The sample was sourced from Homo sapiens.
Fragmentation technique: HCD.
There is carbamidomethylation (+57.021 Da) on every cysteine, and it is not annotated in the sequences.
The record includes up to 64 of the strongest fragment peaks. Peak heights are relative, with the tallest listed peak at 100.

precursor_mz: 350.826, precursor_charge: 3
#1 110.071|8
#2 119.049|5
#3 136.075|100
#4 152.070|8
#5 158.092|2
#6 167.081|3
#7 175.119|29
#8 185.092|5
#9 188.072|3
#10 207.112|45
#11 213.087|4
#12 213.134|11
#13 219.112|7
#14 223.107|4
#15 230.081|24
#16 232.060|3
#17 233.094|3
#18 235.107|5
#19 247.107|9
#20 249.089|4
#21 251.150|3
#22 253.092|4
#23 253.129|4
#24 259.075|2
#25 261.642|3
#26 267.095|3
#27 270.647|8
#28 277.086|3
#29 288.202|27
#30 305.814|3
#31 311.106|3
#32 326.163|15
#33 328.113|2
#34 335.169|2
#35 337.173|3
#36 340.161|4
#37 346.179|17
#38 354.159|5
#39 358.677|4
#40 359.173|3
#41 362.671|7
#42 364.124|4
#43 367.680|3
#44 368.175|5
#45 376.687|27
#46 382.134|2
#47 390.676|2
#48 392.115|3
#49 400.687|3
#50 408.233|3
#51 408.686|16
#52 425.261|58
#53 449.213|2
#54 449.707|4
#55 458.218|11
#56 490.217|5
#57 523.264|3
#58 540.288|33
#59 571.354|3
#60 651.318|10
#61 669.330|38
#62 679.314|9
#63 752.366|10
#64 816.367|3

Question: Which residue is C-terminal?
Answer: Arginine (R)

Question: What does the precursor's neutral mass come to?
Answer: Applying (m/z − 1.00728) × 3 yields 1049.456 Da.

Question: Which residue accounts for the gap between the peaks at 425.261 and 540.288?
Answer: The difference is 115.027, which corresponds to aspartate (D), residue mass 115.027.

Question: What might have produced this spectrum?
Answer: AYM[+15.9949]EDHLR, confident, 99%

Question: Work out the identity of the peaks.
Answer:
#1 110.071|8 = imm(H)
#2 119.049|5 = ?
#3 136.075|100 = imm(Y)
#4 152.070|8 = ?
#5 158.092|2 = y1-17
#6 167.081|3 = ?
#7 175.119|29 = y1
#8 185.092|5 = ?
#9 188.072|3 = ?
#10 207.112|45 = a2
#11 213.087|4 = ?
#12 213.134|11 = y3^2
#13 219.112|7 = ?
#14 223.107|4 = ?
#15 230.081|24 = ?
#16 232.060|3 = ?
#17 233.094|3 = ?
#18 235.107|5 = b2
#19 247.107|9 = ?
#20 249.089|4 = internal-M[+15.9949]E-28
#21 251.150|3 = internal-HL
#22 253.092|4 = internal-DH
#23 253.129|4 = ?
#24 259.075|2 = internal-M[+15.9949]E-18
#25 261.642|3 = y4-18^2
#26 267.095|3 = ?
#27 270.647|8 = y4^2
#28 277.086|3 = internal-M[+15.9949]E
#29 288.202|27 = y2
#30 305.814|3 = ?
#31 311.106|3 = internal-YM[+15.9949]
#32 326.163|15 = y5-18^2
#33 328.113|2 = ?
#34 335.169|2 = y5^2
#35 337.173|3 = ?
#36 340.161|4 = ?
#37 346.179|17 = ?
#38 354.159|5 = ?
#39 358.677|4 = ?
#40 359.173|3 = ?
#41 362.671|7 = ?
#42 364.124|4 = ?
#43 367.680|3 = ?
#44 368.175|5 = ?
#45 376.687|27 = y6-64^2
#46 382.134|2 = b6^2
#47 390.676|2 = ?
#48 392.115|3 = ?
#49 400.687|3 = ?
#50 408.233|3 = y3-17
#51 408.686|16 = y6^2
#52 425.261|58 = y3
#53 449.213|2 = ?
#54 449.707|4 = ?
#55 458.218|11 = y7-64^2
#56 490.217|5 = y7^2
#57 523.264|3 = y4-17
#58 540.288|33 = y4
#59 571.354|3 = ?
#60 651.318|10 = y5-18
#61 669.330|38 = y5
#62 679.314|9 = ?
#63 752.366|10 = y6-64
#64 816.367|3 = y6

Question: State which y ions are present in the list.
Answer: y1, y2, y3, y4, y5, y6 and y7.

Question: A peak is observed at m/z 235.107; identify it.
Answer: The peak at m/z 235.107 comes from b2, that is, the first 2 residues (AY), charge 1+.

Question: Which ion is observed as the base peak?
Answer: m/z: 136.075 | Ion: imm(Y) | Description: the immonium ion of tyrosine

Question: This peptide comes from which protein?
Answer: Receptor-type tyrosine-protein phosphatase-like N (PTPRN, Q16849), residues 697 to 704.